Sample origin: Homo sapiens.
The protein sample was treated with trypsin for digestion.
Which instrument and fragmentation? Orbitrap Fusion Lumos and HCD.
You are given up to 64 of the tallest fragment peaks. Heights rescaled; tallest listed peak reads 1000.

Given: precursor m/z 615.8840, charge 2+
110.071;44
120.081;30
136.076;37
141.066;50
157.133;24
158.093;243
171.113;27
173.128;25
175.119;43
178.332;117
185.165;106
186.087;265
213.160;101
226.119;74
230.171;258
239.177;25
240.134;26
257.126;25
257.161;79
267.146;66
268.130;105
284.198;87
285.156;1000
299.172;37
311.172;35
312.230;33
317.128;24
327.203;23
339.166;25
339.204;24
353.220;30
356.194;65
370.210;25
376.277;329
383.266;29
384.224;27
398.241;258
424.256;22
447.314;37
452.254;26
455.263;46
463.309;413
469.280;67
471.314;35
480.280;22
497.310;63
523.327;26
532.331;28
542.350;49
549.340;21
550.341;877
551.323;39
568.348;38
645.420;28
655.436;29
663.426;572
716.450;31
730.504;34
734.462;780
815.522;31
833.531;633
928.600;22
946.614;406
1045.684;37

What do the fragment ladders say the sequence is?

Precursor (2+) at m/z 615.8840: neutral mass 1229.753 Da.

y ions in order from the C-terminus, measured from water plus a proton (19.018):
y1 376.277: +357.259 = K(+229.16)
y2 463.309: +87.032 = S
y3 550.341: +87.032 = S
y4 663.426: +113.085 = L/I
y5 734.462: +71.036 = A
y6 833.531: +99.069 = V
y7 946.614: +113.083 = L/I
y8 1045.684: +99.070 = V
Step from the last y ion to MH+: 185.08 = possibly A + N, or G + Q

From a start of one proton (1.007), the b ions read from the N-terminal end:
b2 186.087: +185.080 = possibly A + N, or G + Q
b3 285.156: +99.069 = V
b4 398.241: +113.085 = L/I
b5 497.310: +99.069 = V
b6 568.348: +71.038 = A

Partial sequence: [gap 185.080]VLVALSSK[TMT6plex]. Each L may be isoleucine.

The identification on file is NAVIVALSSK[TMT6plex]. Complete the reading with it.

185.080 = NA (calculated 185.080)
Its calculated mass is 1229.755 Da, and the precursor gives 1229.753.

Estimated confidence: firm, 99%
Ions assigned:
m/z 376.277: y1+ +K[TMT6plex]
m/z 463.309: y2+ +S
m/z 550.341: y3+ +S
m/z 663.426: y4+ +L
m/z 734.462: y5+ +A
m/z 833.531: y6+ +V
m/z 946.614: y7+ +I
m/z 1045.684: y8+ +V
m/z 186.087: b2+ +NA
m/z 285.156: b3+ +V
m/z 398.241: b4+ +I
m/z 497.310: b5+ +V
m/z 568.348: b6+ +A
m/z 532.331: y3-H2O+
m/z 645.420: y4-H2O+
m/z 716.450: y5-H2O+
m/z 815.522: y6-H2O+
m/z 928.600: y7-H2O+
m/z 267.146: b3-H2O+
m/z 268.130: b3-NH3+
m/z 480.280: b5-NH3+
m/z 551.323: b6-NH3+
m/z 158.093: a2+
m/z 257.161: a3+
m/z 171.113: internal-AV
m/z 185.165: internal-VI-CO
m/z 213.160: internal-VI
m/z 284.198: internal-AVI
m/z 312.230: internal-VIV
m/z 383.266: internal-AVIV
m/z 230.171: intact tag